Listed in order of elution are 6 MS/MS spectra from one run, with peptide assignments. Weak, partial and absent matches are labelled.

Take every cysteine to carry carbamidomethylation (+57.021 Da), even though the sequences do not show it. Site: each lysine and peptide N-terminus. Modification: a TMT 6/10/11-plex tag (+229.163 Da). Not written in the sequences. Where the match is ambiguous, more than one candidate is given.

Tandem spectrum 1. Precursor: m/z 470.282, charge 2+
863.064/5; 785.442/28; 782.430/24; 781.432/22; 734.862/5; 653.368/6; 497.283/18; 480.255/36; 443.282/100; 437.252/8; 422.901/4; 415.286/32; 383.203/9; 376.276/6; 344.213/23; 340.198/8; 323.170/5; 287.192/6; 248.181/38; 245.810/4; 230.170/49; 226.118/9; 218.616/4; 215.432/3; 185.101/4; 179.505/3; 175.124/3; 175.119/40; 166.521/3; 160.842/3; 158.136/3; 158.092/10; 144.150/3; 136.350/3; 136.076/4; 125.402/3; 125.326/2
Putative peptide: unknown

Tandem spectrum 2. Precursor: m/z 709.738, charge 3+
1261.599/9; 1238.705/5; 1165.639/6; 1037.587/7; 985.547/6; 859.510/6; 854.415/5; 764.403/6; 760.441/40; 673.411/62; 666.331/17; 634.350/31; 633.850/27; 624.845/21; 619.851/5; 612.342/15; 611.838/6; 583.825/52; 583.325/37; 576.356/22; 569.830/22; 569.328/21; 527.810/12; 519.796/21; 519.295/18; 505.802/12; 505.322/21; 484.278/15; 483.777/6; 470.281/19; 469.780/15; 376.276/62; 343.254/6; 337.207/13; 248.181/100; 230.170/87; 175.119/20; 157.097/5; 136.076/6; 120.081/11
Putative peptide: unidentified

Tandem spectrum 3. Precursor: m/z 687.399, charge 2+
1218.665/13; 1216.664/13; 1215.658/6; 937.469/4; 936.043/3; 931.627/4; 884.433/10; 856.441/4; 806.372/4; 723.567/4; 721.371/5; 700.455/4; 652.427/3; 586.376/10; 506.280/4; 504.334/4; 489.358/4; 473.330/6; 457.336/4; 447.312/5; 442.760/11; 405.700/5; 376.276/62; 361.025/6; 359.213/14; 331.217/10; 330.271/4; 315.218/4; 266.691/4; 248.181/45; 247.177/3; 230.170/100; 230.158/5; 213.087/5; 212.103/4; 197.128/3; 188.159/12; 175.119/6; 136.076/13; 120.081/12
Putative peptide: none found

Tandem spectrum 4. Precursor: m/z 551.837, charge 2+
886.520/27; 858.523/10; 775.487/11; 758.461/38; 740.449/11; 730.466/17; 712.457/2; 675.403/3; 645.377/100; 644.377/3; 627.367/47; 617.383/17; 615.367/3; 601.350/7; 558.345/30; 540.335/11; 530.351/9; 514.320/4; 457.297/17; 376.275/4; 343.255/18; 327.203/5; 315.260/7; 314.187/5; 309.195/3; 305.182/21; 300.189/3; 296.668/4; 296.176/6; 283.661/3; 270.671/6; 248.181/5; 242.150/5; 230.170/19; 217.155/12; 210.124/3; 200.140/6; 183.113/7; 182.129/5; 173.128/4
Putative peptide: unknown

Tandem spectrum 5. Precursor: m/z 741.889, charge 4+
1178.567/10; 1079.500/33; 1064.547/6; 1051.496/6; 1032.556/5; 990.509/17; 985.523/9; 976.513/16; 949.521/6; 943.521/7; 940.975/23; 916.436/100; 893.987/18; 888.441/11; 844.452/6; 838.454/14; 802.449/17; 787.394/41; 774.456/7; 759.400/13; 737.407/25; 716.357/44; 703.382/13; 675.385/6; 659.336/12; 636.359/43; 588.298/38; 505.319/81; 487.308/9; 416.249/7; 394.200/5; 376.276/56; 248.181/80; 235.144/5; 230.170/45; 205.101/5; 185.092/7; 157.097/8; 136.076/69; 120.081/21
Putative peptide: none found

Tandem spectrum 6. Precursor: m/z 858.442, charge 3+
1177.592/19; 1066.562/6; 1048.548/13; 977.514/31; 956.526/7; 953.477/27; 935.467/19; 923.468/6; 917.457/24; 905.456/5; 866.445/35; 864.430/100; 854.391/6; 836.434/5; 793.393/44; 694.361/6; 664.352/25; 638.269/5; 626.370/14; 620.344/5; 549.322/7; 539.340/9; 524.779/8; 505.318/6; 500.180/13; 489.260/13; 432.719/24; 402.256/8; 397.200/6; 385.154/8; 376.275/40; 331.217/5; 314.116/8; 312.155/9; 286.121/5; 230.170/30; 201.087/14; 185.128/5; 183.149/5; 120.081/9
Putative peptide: no peptide assigned

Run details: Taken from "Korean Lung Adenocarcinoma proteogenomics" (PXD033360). Taxonomy: Homo sapiens. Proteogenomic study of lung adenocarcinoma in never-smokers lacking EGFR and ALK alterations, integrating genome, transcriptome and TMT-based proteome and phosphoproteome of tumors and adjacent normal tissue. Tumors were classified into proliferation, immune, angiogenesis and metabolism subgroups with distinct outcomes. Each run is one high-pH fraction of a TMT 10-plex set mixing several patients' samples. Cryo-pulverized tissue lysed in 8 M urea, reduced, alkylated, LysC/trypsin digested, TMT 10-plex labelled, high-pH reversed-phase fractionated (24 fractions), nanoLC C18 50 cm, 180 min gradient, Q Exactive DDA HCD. Experimental condition: material: lung tissue; clinical group: never-smoker lung adenocarcinoma without EGFR or ALK alteration; extract: tryptic peptides, high-pH reversed-phase fraction, global proteome; fraction: 5. Enzymatic digestion was performed using trypsin. Instrument and fragmentation method: Q Exactive, HCD.